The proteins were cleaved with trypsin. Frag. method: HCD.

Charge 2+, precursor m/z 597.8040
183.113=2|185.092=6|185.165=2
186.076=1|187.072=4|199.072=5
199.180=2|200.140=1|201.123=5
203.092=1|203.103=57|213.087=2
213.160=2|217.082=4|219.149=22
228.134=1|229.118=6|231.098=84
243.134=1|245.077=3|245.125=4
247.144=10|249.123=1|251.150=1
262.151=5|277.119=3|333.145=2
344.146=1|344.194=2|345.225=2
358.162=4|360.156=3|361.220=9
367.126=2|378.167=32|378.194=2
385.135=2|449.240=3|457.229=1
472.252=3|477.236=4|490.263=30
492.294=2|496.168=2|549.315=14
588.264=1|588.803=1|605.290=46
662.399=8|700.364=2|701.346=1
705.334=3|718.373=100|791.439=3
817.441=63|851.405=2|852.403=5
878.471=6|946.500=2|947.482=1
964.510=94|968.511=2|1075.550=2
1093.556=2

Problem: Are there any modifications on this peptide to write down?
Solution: No, there is none to report.

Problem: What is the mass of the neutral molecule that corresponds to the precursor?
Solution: In daltons, 1193.593, from (m/z − 1.00728) × 2.

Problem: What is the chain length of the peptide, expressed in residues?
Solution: The peptide is 10 residues long.

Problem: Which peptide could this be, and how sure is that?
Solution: TEFVIDEVSR
Reliability: very strong, 99%

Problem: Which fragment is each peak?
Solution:
| m/z | ion |
|---|---|
| 262.151 | y2 |
| 361.220 | y3 |
| 490.263 | y4 |
| 605.290 | y5 |
| 718.373 | y6 |
| 817.441 | y7 |
| 964.510 | y8 |
| 1093.556 | y9 |
| 231.098 | b2 |
| 378.167 | b3 |
| 477.236 | b4 |
| 245.125 | y2-NH3 |
| 344.194 | y3-NH3 |
| 472.252 | y4-H2O |
| 588.264 | y5-NH3 |
| 700.364 | y6-H2O |
| 701.346 | y6-NH3 |
| 946.500 | y8-H2O |
| 947.482 | y8-NH3 |
| 1075.550 | y9-H2O |
| 213.087 | b2-H2O |
| 360.156 | b3-H2O |
| 203.103 | a2 |
| 449.240 | a4 |
| 588.803 | precursor-H2O^2 |
| 185.165 | internal VI-CO |
| 201.123 | internal ID-CO |
| 213.160 | internal VI |
| 217.082 | internal DE-CO |
| 219.149 | internal FV-CO |
| 229.118 | internal ID |
| 245.077 | internal DE |
| 247.144 | internal FV |
| 249.123 | internal EF-CO |
| 277.119 | internal EF |
| 344.146 | internal DEV |
| 358.162 | internal IDE |
| 457.229 | internal VIDE |
Probable second peptide in the scan: EGESEIGFGIR/2 at m/z 597.29, with b2 187.072, y3 345.225, y4 492.294, y5 549.315, y6 662.399, y7 791.439, y8 878.471